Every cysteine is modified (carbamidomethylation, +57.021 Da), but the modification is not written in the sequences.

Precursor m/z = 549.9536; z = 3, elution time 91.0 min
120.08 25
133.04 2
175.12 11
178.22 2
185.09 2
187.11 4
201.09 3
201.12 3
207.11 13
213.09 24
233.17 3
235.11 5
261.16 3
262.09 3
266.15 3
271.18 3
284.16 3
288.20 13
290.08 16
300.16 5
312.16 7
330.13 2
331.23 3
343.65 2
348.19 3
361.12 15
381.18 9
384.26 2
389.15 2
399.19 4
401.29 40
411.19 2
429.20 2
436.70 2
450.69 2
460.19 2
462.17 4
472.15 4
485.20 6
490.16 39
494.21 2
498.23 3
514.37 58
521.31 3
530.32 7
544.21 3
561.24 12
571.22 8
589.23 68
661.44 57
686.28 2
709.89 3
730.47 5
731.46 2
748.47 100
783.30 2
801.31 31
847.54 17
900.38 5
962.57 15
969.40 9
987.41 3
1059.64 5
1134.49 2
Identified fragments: 120.08 is immonium F | 133.04 is a1 | 175.12 is y1 | 185.09 is int PD-CO | 187.11 is int VS | 201.09 is int EA | 207.11 is int SF-CO | 213.09 is int PD | 233.17 is int FL-CO | 235.11 is int SF | 261.16 is int FL | 262.09 is a2 | 271.18 is y2-NH3 | 288.20 is y2 | 290.08 is b2 | 300.16 is int AEV | 312.16 is int VPD | 330.13 is int EAE | 331.23 is y5(2+) | 348.19 is int SFL | 361.12 is b3 | 384.26 is y3-NH3 | 401.29 is y3 | 429.20 is int EAEV | 462.17 is a4 | 472.15 is b4-H2O | 490.16 is b4 | 514.37 is y4 | 521.31 is y9-H2O(2+) | 530.32 is y9(2+) | 561.24 is a5 | 571.22 is b5-H2O | 589.23 is b5 | 661.44 is y5 | 686.28 is b6 | 730.47 is y6-H2O | 748.47 is y6 | 783.30 is b7-H2O | 801.31 is b7 | 847.54 is y7 | 900.38 is b8 | 962.57 is y8 | 969.40 is b9-H2O | 987.41 is b9 | 1134.49 is b10
Peptide: CEAEVPDVSFLLLR - high
Modified residues: only the fixed ones | Intensity explained: 92% | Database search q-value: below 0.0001 | Neutral mass: 1646.839 Da | Residues the ladder does not order: C1-E2

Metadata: Cleaved with trypsin. Precursors were fragmented using HCD; instrument: Orbitrap Fusion Lumos.